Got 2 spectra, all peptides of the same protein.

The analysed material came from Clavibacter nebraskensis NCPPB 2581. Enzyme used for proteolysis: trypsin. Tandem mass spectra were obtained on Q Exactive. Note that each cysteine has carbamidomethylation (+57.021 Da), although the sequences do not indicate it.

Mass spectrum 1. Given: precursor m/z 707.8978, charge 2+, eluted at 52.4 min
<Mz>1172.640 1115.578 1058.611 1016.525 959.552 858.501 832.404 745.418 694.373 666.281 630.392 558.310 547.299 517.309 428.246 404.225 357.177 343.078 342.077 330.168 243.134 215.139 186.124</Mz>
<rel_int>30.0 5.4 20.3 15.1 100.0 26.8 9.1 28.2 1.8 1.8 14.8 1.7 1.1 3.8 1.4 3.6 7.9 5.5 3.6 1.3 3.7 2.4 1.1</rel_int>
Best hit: LENVTLDLLGTAR
Assignment confidence: 99%
Peaks accounted for:
a2 215.14
b2 243.13
internal TLD 330.17
b3 357.18
y4 404.23
y5 517.31
y6 630.39
y7 745.42
y8 858.50
y9 959.55
y10 1058.61

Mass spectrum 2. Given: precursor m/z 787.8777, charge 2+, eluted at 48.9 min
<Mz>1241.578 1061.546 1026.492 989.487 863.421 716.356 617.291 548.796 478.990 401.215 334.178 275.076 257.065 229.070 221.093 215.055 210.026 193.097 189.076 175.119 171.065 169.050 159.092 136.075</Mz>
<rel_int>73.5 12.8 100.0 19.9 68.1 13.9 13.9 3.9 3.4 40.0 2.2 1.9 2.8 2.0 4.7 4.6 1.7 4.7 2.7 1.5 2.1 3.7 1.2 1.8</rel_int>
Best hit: GYLSQYFVTDPER
Assignment confidence: 99%
Peaks accounted for:
Y immonium 136.08
y1 175.12
a2 193.10
b2 221.09
b3 334.18
y3 401.22
y5 617.29
y6 716.36
y7 863.42
y8 1026.49
y10 1241.58

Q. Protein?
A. Chaperonin GroEL (groEL, A0AAI8ZJ92).

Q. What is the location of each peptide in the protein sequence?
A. GYLSQYFVTDPER (196-208), LENVTLDLLGTAR (307-319).

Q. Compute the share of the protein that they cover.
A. 5%, that is 26 of 539 residues.